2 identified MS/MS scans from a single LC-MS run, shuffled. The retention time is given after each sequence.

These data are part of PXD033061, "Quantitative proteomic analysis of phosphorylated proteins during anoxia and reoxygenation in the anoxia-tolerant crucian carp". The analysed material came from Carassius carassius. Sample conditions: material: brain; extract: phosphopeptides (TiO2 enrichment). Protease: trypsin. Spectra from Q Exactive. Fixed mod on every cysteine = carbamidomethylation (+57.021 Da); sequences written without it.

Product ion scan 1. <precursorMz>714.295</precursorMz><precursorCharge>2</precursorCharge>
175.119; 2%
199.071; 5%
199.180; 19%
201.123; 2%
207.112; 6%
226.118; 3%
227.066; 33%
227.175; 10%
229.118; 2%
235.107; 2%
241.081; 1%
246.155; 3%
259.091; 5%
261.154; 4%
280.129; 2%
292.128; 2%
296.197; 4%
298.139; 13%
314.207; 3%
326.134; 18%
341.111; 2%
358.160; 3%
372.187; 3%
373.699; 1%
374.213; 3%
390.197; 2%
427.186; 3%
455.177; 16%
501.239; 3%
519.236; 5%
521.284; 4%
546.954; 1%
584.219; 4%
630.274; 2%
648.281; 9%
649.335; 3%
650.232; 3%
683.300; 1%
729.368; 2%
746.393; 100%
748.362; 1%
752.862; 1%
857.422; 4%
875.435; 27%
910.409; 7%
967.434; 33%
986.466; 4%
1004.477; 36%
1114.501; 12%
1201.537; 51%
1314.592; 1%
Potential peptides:
1) [Acetyl]-S[Phospho]DVEEPQFQAR (99%)
Ion assignments: y1 175.119 | internal VE-CO 201.123 | internal PQ 226.118 | b2-H3PO4 227.066 | internal VE 229.118 | internal EE-H2O 241.081 | y2 246.155 | internal EE 259.091 | b3-H3PO4 326.134 | internal VEE 358.160 | y6 2+ 373.699 | y3 374.213 | b4-H3PO4 455.177 | y4 521.284 | b5-H3PO4 584.219 | y5 649.335 | y6-NH3 729.368 | y6 746.393 | y7-H2O 857.422 | y7 875.435 | y8-H2O 986.466 | y8 1004.477 | y10-NH3 1201.537
Likely interfering peptide: LLSFGYVEEENK (2+), giving b2 227.175 | y2 261.154 | b3 314.207 | y3 390.197 | y4 519.236 | y5 648.281 | y7 910.409 | y8 967.434 | y9 1114.501
RT: 89.2 min

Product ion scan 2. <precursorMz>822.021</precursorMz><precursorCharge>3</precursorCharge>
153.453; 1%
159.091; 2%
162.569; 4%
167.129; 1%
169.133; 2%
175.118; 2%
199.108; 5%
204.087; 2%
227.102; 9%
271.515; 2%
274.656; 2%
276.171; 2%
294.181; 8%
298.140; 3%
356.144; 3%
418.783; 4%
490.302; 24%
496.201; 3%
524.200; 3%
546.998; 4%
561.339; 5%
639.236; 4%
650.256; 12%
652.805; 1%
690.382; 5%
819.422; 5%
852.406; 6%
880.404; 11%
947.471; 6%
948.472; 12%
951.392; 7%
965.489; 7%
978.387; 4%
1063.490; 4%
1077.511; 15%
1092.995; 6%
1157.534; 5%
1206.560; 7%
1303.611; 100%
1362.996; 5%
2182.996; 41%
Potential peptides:
1) IS[Phospho]DES[Phospho]LDKIPEEEEEAPVFK (99%)
Ion assignments: internal PE-CO 199.108 | internal PE 227.102 | y2-H2O 276.171 | y2 294.181 | b3-H3PO4 298.140 | internal PEE 356.144 | y4 490.302 | y5 561.339 | y6 690.382 | y7 819.422 | y8 948.472 | y9 1077.511 | y10 1206.560 | y11 1303.611
RT: 129.2 min